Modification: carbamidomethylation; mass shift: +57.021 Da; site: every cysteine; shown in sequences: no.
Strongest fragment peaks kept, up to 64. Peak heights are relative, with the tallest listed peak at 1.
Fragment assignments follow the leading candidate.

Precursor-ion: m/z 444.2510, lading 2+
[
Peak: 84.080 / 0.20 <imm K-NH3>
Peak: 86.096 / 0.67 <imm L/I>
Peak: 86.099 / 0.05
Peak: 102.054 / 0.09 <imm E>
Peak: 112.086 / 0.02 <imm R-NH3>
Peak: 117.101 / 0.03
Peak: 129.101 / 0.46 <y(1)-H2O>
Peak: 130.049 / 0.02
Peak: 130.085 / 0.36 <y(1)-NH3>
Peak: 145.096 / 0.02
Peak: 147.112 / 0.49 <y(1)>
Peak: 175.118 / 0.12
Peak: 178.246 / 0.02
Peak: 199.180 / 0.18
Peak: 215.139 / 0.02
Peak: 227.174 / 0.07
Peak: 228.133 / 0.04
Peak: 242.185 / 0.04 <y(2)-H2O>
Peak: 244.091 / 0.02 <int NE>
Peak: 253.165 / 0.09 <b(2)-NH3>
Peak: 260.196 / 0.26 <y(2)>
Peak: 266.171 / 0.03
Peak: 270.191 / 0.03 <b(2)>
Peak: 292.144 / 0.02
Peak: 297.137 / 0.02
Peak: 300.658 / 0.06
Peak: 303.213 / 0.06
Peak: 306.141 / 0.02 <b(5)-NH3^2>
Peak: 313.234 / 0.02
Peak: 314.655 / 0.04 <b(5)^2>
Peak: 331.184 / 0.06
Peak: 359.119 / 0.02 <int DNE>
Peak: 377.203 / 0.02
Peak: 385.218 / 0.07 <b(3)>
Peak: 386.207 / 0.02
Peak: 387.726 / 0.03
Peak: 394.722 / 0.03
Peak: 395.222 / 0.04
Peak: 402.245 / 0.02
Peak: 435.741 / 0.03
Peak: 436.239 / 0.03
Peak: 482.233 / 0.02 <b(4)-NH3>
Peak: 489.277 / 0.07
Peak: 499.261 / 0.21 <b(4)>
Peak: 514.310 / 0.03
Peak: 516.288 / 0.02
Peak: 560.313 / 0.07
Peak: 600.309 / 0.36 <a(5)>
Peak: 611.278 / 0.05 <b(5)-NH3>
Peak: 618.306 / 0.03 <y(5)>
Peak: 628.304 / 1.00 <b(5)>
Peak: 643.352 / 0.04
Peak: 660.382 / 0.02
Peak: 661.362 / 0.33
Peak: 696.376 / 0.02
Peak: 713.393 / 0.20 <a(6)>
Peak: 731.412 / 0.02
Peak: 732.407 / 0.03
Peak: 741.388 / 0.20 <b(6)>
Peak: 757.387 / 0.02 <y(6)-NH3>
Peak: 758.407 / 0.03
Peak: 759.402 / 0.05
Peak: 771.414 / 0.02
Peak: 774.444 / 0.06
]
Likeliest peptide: IRDNELK
Match confidence: 95%
Mods: none; Monoisotopic mass: 886.4872 Da; Bonds covered: 5 of 6; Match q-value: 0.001; Protein match: Threonine--tRNA ligase (thrS, A0A0S3UHV0); Measured neutral mass: 886.487 Da; Order not fixed by the main ion series: I1-R2
Probably mixed in: ILTAGEKR [z=2] - y(1) at 175.118, b(2) at 227.174, y(2) at 303.213, y(4) at 489.277, y(5) at 560.313, y(6) at 661.362, y(7) at 774.444

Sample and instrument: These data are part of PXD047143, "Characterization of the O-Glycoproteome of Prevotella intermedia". The sample material stems from Prevotella intermedia ATCC 25611 = DSM 20706. Sample conditions: strain: ATCC 25611. Cleavage enzyme: trypsin. Run on Orbitrap Fusion Lumos.